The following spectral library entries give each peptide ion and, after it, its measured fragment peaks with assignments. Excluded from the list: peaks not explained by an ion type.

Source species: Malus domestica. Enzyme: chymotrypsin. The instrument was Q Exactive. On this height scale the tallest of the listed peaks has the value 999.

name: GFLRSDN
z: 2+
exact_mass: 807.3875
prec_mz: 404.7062
mz_array: [60.046,86.098,87.057,88.041,112.088,120.082,133.062,177.104,205.099,270.195,359.170,472.256,474.202,474.288,491.224,586.300,587.285,604.310,676.347]
intensity_array: [16,644,68,19,17,660,166,999,143,26,29,111,85,28,178,28,313,516,55]
annotation: ["S immonium","L/I immonium","N immonium","D immonium","R-NH3 immonium","F immonium","y1+","a2+","b2+","int. LR","int. RSD","int. LRSD","y4-NH3+","b4+","y4+","y5-H2O+","y5-NH3+","y5+","b6+"]
How sure: 95%

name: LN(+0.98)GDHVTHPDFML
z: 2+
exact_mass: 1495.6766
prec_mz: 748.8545
mz_array: [104.053,110.073,120.082,132.104,201.126,229.121,263.143,360.158,401.173,538.234,608.777,622.293,637.299,692.306,738.352,847.418,857.399,875.405,1069.472,1087.492,1206.566,1234.563]
intensity_array: [104,108,326,61,76,51,289,300,39,126,54,167,64,110,63,92,145,303,143,999,938,595]
annotation: ["M immonium","H immonium","F immonium","y1+","a2+","b2+","y2+","int. PDF","b4+","b5+","b11-H2O++","y5+","b6+","y12++","b7+","a8+","b8-H2O+","b8+","b10-H2O+","b10+","a11+","b11+"]
How sure: 99%

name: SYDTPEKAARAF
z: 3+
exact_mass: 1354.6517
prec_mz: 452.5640
mz_array: [102.057,120.082,136.077,166.088,171.115,189.089,199.110,217.084,223.110,227.105,251.105,279.101,355.201,387.721,464.267,535.305,634.825,663.398,792.443,889.496,990.545,1087.561,1105.577]
intensity_array: [23,64,238,30,22,93,79,30,731,73,39,44,28,12,88,323,35,324,217,999,224,168,176]
annotation: ["E immonium","F immonium","Y immonium","y1+","int. TP-CO","int. DT-CO","int. TP","int. DT","a2+","int. PE","b2+","int. YD","int. PEK","y7-H2O++","y4+","y5+","y11++","y6+","y7+","y8+","y9+","y10-H2O+","y10+"]
How sure: 99%

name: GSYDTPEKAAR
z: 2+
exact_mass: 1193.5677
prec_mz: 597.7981
mz_array: [84.080,117.065,145.059,175.117,223.110,246.158,251.105,279.101,290.116,308.123,317.196,355.201,366.133,380.147,405.141,423.155,445.292,506.195,524.204,569.284,574.337,654.367,671.390,754.427,772.438,869.450,887.469,1032.519,1050.532,1119.553,1194.587]
intensity_array: [12,22,35,45,20,16,23,100,87,13,44,19,25,35,16,49,98,26,42,50,59,32,999,42,459,102,369,70,235,26,550]
annotation: ["K-NH3 immonium","a2+","b2+","y1+","int. SY-CO","y2+","int. SY","int. YD","b3-H2O+","b3+","y3+","int. PEK","int. SYD","int. YDT","b4-H2O+","b4+","y4+","b5-H2O+","b5+","y10++","y5+","y6-NH3+","y6+","y7-H2O+","y7+","y8-H2O+","y8+","y9-H2O+","y9+","y10-H2O+","precursor+"]
How sure: 99%

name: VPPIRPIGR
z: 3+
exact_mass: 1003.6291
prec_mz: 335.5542
mz_array: [70.066,72.082,86.098,112.088,169.135,175.121,183.151,197.131,211.146,367.249,442.282,581.358,598.385,634.408,694.442,711.464,791.498,808.520,888.549,905.576]
intensity_array: [378,139,170,14,64,22,36,46,13,15,59,26,12,12,25,46,93,999,42,364]
annotation: ["P immonium","V immonium","L/I immonium","R-NH3 immonium","a2+","y1+","int. PI-CO","b2+","int. PI","int. PIR","y4+","y5-NH3+","y5+","int. PIRPIG","y6-NH3+","y6+","y7-NH3+","y7+","y8-NH3+","y8+"]
How sure: 99%

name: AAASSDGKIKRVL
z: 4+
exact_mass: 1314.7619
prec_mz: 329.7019
mz_array: [101.109,115.088,131.083,132.104,143.083,147.078,159.079,175.073,186.126,242.188,387.275,499.314,515.371,628.458,813.578,928.595,1015.635,1084.650,1102.670,1173.709]
intensity_array: [40,547,110,107,260,183,75,45,122,64,85,41,352,450,646,264,522,130,999,185]
annotation: ["K immonium","a2+","int. AS-CO","y1+","b2+","int. SS-CO","int. AS","int. SS","a3+","int. KI","y3+","y9-H2O++","y4+","y5+","y7+","y8+","y9+","y10-H2O+","y10+","y11+"]
How sure: 99%